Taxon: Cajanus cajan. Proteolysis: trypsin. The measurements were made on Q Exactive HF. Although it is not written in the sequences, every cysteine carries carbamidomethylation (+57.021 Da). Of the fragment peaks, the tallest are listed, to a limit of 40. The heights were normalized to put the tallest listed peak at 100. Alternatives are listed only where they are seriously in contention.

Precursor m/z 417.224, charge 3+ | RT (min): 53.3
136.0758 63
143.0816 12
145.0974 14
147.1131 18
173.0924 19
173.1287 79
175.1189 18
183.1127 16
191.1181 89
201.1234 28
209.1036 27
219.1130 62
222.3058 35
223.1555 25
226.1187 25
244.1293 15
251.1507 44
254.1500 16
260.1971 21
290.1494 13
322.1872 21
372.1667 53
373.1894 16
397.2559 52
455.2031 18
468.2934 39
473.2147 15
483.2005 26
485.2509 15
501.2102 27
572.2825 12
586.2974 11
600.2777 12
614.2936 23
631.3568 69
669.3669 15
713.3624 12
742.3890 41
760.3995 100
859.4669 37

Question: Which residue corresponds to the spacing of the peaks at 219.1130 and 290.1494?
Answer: The interval measures 71.0364 and matches alanine (A), residue mass 71.0371.

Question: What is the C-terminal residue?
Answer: Residue: lysine (K).

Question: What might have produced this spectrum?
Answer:
- FAATVEYAHLK 99%

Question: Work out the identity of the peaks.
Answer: y1 147.1131, y2 260.1971, y3 397.2559, y4 468.2934, y5 631.3568, y6 760.3995, y7 859.4669, b2 219.1130, b3 290.1494, y6-18 742.3890, b4-18 373.1894, a2 191.1181, int(AA) 143.0816, int(AT-28) 145.0974, int(AT) 173.0924, int(TV-28) 173.1287, int(TV-18) 183.1127, int(TV) 201.1234, int(AH) 209.1036, int(HL-28) 223.1555, int(AAT-18) 226.1187, int(AAT) 244.1293, int(HL) 251.1507, int(AHL) 322.1872, int(YAH) 372.1667, int(YAHL) 485.2509, int(EYAH) 501.2102, imm(Y) 136.0758